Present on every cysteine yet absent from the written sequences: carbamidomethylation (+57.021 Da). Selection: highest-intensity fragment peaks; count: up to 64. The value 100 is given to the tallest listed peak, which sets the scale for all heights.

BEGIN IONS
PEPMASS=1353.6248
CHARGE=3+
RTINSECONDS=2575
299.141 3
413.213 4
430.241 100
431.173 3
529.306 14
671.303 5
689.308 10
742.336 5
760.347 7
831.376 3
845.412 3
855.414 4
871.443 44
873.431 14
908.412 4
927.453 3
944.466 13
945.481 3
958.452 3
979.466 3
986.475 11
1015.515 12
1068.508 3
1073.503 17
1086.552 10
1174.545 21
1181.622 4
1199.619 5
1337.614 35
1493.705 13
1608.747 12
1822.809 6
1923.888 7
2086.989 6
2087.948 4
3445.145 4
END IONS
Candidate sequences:
  GGSDTTAVALAAALNADACEIYTDVDGVYTSDPNMVPSAR (confidence 90%)
Mods: only the fixed ones; Formula: C170H268N46O65S2; Theoretical neutral mass: 4057.8521 Da; Bond coverage: 18 of 39; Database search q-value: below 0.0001; From protein: Aspartokinase (MXAN_3466, Q1D6R0); Location: 151-190; Species: Myxococcus xanthus; Residues whose order the peaks leave open: G1-V8, N15-Y22, D24-V25, G27-V28, P33-M35, P37-R40
Ion assignments: {"y4": 430.241, "y5": 529.306, "y8": 871.443, "y9": 986.475, "y10": 1073.503, "y11": 1174.545, "y12": 1337.614, "y14": 1493.705, "y15": 1608.747, "y17": 1822.809, "y18": 1923.888, "b8": 689.308, "b9": 760.347, "b10": 873.431, "b11": 944.466, "b12": 1015.515, "b13": 1086.552, "b14": 1199.619, "y4-NH3": 413.213, "y16-H2O^2+": 845.412, "b8-H2O": 671.303, "b9-H2O": 742.336, "b10-H2O": 855.414, "b14-H2O": 1181.622}

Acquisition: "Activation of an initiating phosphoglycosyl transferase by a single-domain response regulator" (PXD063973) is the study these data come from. Sample: Myxococcus xanthus DK 1622. Conditions of this sample: strain: DK1622 background; material: cells. The proteins had been digested by trypsin. Instrument: Orbitrap Exploris 480 (fragmentation by HCD).